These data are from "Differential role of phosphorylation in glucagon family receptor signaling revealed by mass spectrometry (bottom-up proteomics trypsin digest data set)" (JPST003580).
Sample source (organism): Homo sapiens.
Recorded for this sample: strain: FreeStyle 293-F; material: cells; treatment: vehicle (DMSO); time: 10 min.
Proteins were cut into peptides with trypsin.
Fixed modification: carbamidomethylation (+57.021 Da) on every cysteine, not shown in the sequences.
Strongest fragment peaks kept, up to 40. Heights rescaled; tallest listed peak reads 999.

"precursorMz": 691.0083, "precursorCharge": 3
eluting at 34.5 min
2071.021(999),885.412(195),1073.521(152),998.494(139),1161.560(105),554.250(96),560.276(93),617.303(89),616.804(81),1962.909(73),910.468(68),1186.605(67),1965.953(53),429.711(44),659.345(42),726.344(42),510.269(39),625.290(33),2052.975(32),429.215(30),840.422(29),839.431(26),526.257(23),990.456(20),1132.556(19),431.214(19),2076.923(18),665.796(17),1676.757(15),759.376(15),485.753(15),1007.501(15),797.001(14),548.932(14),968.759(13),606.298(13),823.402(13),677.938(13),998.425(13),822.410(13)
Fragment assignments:
510.269: y4
625.290: y5 +D
726.344: y6 +T
839.431: y7 +I
910.468: y8 +A
1073.521: y9 +Y
1186.605: y10 +I
759.376: y13²⁺ +PPH
554.250: b4
885.412: b7 +PPH
998.494: b8 +I
1161.560: b9 +Y
616.804: b10²⁺ +A
822.410: y7-NH3
823.402: b14-NH3²⁺
526.257: a4
2071.021: parent
431.214: int. ITDT
617.303: b10²⁺+i
ID: RHEMPPHIYAITDTAYR
Probability correct: 99%
Other contenders: none in contention
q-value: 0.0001 | Order taken from the database: R1-M4, P5-H7, T14-R17